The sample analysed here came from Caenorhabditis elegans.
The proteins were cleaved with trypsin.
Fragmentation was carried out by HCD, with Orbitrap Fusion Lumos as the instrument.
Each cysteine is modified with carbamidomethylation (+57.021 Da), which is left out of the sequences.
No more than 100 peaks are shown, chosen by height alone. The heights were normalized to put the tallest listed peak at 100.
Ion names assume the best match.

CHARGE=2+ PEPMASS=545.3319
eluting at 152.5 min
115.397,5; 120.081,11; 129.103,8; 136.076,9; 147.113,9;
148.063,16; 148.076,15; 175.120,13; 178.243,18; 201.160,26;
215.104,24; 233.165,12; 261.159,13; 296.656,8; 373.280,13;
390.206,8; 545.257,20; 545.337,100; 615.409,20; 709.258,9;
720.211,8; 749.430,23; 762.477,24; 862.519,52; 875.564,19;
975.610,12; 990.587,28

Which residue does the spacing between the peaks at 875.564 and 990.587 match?
The gap comes to 115.023. The residue that fits is aspartate (D), residue mass 115.027.

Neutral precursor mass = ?
The neutral mass is 1088.649 Da, from (m/z − 1.00728) × 2.

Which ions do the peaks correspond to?
120.081  F immonium
129.103  y1-H2O
147.113  y1
215.104  b2
373.280  y3
390.206  internal FLE
545.337  parent++
615.409  y5
762.477  y6
875.564  y7
990.587  y8

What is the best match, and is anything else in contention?
#1 VDLFLEILK (firm, 99%)

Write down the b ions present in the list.
b2.

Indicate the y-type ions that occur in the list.
y1, y3, y5, y6, y7 and y8.